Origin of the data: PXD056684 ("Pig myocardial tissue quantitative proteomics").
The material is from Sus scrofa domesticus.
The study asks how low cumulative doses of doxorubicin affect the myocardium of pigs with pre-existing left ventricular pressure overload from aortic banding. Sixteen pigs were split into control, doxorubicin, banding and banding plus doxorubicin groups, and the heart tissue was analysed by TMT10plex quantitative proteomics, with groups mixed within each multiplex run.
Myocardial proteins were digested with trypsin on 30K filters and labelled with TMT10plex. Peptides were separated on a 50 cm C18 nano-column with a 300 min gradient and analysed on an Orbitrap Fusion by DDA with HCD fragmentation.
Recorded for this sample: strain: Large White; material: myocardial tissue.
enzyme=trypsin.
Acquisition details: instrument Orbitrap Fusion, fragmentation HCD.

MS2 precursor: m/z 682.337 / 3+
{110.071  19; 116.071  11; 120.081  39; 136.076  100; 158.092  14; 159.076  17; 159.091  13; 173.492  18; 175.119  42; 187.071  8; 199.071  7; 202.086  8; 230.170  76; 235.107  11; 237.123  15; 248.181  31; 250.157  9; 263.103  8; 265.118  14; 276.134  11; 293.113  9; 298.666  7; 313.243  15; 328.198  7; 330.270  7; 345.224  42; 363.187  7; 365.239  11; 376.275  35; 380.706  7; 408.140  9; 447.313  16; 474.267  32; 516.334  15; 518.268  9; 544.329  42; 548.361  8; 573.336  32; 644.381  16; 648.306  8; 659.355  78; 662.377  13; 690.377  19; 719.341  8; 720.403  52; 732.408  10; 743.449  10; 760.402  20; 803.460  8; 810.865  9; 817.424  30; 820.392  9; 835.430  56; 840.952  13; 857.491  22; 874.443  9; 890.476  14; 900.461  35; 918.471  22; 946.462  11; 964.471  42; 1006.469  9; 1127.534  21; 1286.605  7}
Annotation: 120.081 is F immonium, 136.076 is Y immonium, 158.092 is y(1)-NH3, 159.076 is int(TG), 175.119 is y(1), 187.071 is int(EG), 230.170 is whole tag, 235.107 is int(DF-CO), 237.123 is int(TY-CO), 263.103 is int(DF), 265.118 is int(TY), 293.113 is int(YE), 328.198 is y(3)-NH3, 345.224 is y(3), 380.706 is b(4)^2, 408.140 is int(YED), 474.267 is y(4), 516.334 is a(2), 544.329 is b(2), 573.336 is y(5), 659.355 is b(3), 720.403 is y(6), 732.408 is a(4), 760.402 is b(4), 817.424 is b(5), 835.430 is y(7), 890.476 is a(6), 900.461 is b(6)-H2O, 918.471 is b(6), 946.462 is y(8)-H2O, 964.471 is y(8), 1127.534 is y(9)
Top candidate: (+229.16)-NK(+72.02)DTGTYEDFVEGLR
Estimated probability: 75%
Competing matches: -
Measured neutral mass: 2043.989 Da